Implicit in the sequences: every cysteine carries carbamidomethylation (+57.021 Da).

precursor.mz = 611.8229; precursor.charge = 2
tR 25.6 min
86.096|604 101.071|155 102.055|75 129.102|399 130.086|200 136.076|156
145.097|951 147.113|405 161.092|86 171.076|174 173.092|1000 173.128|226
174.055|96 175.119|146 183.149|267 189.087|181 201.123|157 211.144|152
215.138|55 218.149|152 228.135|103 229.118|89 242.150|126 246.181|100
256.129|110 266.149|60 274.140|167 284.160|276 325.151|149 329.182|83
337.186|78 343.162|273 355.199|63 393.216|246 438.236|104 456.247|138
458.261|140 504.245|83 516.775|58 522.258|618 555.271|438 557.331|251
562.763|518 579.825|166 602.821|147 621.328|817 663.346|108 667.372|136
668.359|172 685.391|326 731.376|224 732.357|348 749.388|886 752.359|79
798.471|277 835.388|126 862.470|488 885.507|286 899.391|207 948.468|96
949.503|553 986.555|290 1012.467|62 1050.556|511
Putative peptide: TATSLQVEM[+15.9949]VK [0.99]
Modified residues: oxidation on M9
Molecular formula: C51H91N13O19S
Calculated monoisotopic mass: 1221.6275 Da
Precursor error: +3.1 ppm
Share of listed intensity explained: 77%
Cleavages seen: 9 of 10
Source protein: G domain-containing protein (SMACR_06945, A0A8S8ZGE2)
Protein positions: 206-216
Fragment matches: 173.092 = b_2+ | 145.097 = a_2+ | 749.388 = y_6+ | 621.328 = y_5+ | 522.258 = y_4+ | 86.096 = imm(L/I) | 949.503 = y_8+ | 1050.556 = y_9+ | 862.470 = y_7+ | 147.113 = y_1+ | 129.102 = y_1-H2O+ | 732.357 = y_6-NH3+ | 685.391 = y_6-CH4SO+ | 986.555 = y_9-CH4SO+ | 885.507 = y_8-CH4SO+ | 798.471 = y_7-CH4SO+ | 343.162 = b_4-H2O+ | 557.331 = y_5-CH4SO+ | 393.216 = y_3+ | 173.128 = internal SL-CO | 731.376 = y_6-H2O+ | 130.086 = y_1-NH3+ | 189.087 = internal TS | 171.076 = internal TS-H2O | 274.140 = b_3+ | 579.825 = p-CH4SO++ | 201.123 = internal SL | 101.071 = imm(Q) | 602.821 = p-H2O++ | 458.261 = y_4-CH4SO+ | 456.247 = b_5-H2O+ | 242.150 = internal LQ | 256.129 = b_3-H2O+ | 228.135 = internal QV | 246.181 = y_2+ | 229.118 = internal VE | 161.092 = internal TS-CO | 329.182 = internal SLQ | 504.245 = y_4-H2O+ | 102.055 = imm(E) | 516.775 = y_9-H2O++

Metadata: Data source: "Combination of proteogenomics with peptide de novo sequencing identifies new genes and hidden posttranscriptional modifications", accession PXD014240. Derived from Sordaria macrospora. Sample conditions: strain: R19027 (wild type); genotype: wild type; genome: PRJNA391581; material: mycelium; time: 7 days; medium: BMM liquid medium; method: trypsin digestion, pH 8. Enzyme used for proteolysis: trypsin.